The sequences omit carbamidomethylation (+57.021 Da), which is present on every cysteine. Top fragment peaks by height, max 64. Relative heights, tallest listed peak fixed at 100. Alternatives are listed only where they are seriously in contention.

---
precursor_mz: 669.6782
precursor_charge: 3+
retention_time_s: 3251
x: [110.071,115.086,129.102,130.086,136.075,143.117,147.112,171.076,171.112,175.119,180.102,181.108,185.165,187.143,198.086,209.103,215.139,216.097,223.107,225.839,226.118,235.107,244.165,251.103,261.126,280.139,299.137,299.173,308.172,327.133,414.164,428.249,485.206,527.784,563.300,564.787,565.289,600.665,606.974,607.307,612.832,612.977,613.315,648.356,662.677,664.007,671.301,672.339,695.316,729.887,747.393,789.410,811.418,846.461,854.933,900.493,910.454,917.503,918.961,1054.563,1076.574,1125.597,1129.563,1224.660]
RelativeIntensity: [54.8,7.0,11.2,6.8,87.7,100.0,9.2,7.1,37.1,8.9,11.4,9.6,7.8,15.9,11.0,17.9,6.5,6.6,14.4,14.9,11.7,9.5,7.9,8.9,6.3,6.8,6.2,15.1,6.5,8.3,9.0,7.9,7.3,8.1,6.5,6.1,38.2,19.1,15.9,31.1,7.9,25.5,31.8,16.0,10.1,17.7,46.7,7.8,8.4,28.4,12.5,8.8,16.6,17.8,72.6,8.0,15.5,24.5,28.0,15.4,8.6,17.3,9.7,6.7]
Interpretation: GLQSYYAVAHAVTERVDK 0.99
Molecular formula: C89H139N25O28
Explained intensity: 71%
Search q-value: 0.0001
Taxon: Homo sapiens
Observed mass: 2006.013 Da
Order taken from the database: G1-L2, T13-R15, V16-D17
Matched peaks:
* 147.11 = y1
* 181.11 = y3 2+
* 747.39 = y6
* 846.46 = y7
* 917.50 = y8
* 1054.56 = y9
* 527.78 = y9 2+
* 1125.60 = y10
* 563.30 = y10 2+
* 1224.66 = y11
* 612.83 = y11 2+
* 648.36 = y12 2+
* 729.89 = y13 2+
* 811.42 = y14 2+
* 854.93 = y15 2+
* 918.96 = y16 2+
* 612.98 = y16 3+
* 171.11 = b2
* 299.17 = b3
* 129.10 = y1-H2O
* 130.09 = y1-NH3
* 910.45 = y16-NH3 2+
* 672.34 = b13-H2O 2+
* 143.12 = a2
* 664.01 = precursor-NH3 3+
* 198.09 = QS-H2O internal
* 209.10 = AH internal
* 216.10 = QS internal
* 223.11 = SY-CO internal
* 235.11 = YA internal
* 251.10 = SY internal
* 280.14 = AHA internal
* 299.14 = YY-CO internal
* 308.17 = VAH internal
* 327.13 = YY internal
* 414.16 = SYY internal
* 110.07 = Imm-H
* 136.08 = Imm-Y
* 613.32 = y16 3+ iso1

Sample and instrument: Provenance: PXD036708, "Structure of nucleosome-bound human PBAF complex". Biological source: Homo sapiens. Recorded for this sample: strain: Expi293F; material: purified recombinant PBAF complex bound to acetylated nucleosome; treatment: DSS cross-linking with ADP-BeF3. Digested with trypsin. Instrument: Q Exactive; fragmentation: HCD.